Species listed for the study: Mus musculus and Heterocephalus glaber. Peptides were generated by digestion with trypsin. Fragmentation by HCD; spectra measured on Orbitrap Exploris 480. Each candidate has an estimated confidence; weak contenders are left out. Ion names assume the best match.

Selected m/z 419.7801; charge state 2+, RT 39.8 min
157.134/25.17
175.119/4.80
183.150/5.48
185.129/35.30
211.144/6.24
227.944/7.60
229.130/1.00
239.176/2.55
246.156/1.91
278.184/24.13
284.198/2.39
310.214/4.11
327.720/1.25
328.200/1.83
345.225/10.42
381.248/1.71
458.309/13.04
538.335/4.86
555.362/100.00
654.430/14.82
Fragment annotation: y(1) at 175.12, y(2) at 246.16, y(3) at 345.23, y(4) at 458.31, y(5) at 555.36, y(5)++ at 278.18, y(6) at 654.43, y(6)++ at 327.72, b(2) at 185.13, b(3) at 284.20, b(4) at 381.25, y(2)-NH3 at 229.13, y(3)-NH3 at 328.20, y(5)-NH3 at 538.34, a(2) at 157.13, int PL-CO at 183.15, int PL at 211.14, int LVP at 310.21
Interpretation: ALVPLVAR
Confidence in the match: confident
Mods: none
Bond coverage: 6 of 7
Protein: Sepiapterin reductase (Spr, A0AAX6PEA7)
Position in protein: 23-30
Observed mass: 837.546 Da